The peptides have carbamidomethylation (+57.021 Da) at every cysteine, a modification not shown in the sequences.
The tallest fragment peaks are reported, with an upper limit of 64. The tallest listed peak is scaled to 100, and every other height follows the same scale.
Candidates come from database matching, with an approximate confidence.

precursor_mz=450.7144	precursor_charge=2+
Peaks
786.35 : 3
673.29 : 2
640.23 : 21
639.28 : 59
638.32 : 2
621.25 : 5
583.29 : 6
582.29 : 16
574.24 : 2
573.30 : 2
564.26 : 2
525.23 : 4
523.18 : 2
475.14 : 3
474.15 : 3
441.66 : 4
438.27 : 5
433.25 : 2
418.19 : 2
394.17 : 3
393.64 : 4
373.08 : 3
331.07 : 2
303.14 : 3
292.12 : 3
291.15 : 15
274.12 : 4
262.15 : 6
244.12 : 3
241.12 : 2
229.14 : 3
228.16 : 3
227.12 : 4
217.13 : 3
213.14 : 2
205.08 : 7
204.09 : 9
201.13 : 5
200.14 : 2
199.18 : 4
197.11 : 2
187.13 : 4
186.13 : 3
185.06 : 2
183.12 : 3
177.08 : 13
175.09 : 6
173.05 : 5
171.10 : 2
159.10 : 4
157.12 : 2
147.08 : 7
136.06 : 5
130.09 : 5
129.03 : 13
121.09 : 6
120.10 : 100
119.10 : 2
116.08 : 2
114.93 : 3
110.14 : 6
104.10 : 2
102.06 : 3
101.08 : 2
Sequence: GGFGGSFSGK
Conf.: 0.99
Chemical formula: C40H57N11O13 | Calculated monoisotopic mass: 899.4137 Da | Explained intensity: 66% | Protein: Keratin, type II cytoskeletal 4 (KRT4, P19013) | Precursor neutral mass: 899.414 Da | Cleavage: one end was not made by the enzyme
Interpreted peaks: b(2) at 114.93, F immonium at 120.10, y(1)-H2O at 129.03, y(1) at 147.08, y(2)-H2O at 186.13, y(2)-NH3 at 187.13, y(2) at 204.09, b(3)-H2O at 244.12, b(3) at 262.15, y(3)-NH3 at 274.12, y(3) at 291.15, y(4) at 438.27, y(5) at 525.23, y(6)-H2O at 564.26, y(6) at 582.29, y(6) isotope at 583.29, y(7)-H2O at 621.25, y(7) at 639.28, y(7) isotope at 640.23, y(8) at 786.35

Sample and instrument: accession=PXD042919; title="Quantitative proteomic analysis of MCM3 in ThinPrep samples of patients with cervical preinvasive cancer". organism=Homo sapiens. Recorded for this sample: material: cervical cytology cells (ThinPrep liquid-based sample); method: Orbitrap Fusion Lumos, DDA. Proteolysis: trypsin. Fragments were measured at unit resolution, so match them within 0.5 m/z.